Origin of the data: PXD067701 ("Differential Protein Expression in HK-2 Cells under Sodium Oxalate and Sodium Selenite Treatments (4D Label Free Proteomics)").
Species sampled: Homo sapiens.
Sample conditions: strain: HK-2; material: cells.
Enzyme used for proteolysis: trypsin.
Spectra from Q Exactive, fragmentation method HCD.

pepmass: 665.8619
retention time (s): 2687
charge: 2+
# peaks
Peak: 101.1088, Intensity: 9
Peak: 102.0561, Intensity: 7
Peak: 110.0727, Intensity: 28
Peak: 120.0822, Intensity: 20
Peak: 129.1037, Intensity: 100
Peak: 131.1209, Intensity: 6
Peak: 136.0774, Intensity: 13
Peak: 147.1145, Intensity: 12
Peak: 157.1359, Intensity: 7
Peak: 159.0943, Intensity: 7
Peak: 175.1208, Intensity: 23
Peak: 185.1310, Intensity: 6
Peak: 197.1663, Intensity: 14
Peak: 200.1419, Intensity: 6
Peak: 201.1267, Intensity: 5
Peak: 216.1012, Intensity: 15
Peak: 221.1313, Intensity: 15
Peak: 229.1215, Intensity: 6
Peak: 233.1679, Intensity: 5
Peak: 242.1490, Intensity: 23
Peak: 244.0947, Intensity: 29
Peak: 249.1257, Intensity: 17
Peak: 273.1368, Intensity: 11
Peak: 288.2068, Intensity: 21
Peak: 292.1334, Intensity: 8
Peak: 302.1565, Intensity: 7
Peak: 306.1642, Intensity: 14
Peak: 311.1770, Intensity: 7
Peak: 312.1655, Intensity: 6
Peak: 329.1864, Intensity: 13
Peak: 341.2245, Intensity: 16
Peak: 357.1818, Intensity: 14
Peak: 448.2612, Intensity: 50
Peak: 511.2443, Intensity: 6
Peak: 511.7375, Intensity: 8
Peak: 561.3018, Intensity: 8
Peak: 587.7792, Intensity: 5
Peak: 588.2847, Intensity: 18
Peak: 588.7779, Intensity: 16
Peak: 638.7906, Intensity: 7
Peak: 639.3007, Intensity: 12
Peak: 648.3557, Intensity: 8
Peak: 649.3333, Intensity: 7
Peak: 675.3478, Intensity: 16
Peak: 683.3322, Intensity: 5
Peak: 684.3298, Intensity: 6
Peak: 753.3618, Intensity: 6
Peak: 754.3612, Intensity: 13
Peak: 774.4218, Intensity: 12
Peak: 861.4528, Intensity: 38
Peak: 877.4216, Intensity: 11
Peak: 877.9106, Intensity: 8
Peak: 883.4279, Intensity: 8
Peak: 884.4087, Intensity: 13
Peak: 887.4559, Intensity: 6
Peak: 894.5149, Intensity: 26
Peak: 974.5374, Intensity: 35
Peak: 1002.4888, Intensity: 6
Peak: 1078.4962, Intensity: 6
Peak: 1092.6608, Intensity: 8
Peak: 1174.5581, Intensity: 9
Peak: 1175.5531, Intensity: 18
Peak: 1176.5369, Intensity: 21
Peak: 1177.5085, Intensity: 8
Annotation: {"861.4528": "y8", "974.5374": "y9", "244.0947": "b3", "175.1208": "y1", "288.2068": "y2", "675.3478": "y6", "216.1012": "a3", "357.1818": "b4", "329.1864": "a4", "774.4218": "y7", "561.3018": "y5"}
Rank 1: GDAILSVNGTDLR
Certainty: secure
Other contenders: none
Theoretical neutral mass: 1329.6888 Da
Precursor mass error: +15.3 ppm
Matched intensity: 24%
Bonds covered: 8 of 12
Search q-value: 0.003
Species: Homo sapiens
Stretches of unproven order: G1-A3, G9-D11